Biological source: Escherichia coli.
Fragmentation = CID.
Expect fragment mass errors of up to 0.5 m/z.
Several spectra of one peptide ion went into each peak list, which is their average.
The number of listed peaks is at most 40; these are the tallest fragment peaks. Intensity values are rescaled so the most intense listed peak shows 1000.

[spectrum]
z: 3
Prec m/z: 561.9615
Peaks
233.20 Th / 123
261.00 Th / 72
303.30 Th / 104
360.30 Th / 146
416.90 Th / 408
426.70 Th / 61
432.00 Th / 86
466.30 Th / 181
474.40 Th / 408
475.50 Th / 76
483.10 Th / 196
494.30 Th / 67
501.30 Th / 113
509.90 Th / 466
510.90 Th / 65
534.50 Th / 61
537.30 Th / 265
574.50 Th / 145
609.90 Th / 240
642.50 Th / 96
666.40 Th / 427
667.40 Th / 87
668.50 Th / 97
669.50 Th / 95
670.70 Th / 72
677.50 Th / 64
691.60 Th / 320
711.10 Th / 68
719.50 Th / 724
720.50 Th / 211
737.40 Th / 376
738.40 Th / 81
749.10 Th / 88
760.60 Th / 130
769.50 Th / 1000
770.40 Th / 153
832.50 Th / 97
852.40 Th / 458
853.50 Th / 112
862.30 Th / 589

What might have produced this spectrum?
1. AVHVSPGALDAEAYGVK | 0.99

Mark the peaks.
b16 2+ (769.50); b8 (719.50); b11 2+ (509.90); y8 (852.40); y6 (666.40); b9 2+ (416.90); b10 2+ (474.40); y7 (737.40); b14 2+ (691.60); y5 (537.30); b13 2+ (609.90); b8 isotope (720.50); y9 2+ (483.10); y4 (466.30); b8 2+ (360.30); b12 2+ (574.50); b16-H2O 2+ (760.60); y8 isotope (853.50); y3 (303.30); b9 (832.50); y6 isotope (667.40); y7 isotope (738.40); b15-H2O 2+ (711.10); b5 (494.30); y8 2+ (426.70)

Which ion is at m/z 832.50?
m/z 832.50 is due to b9, that is, the first 9 residues (AVHVSPGAL), charge 1+.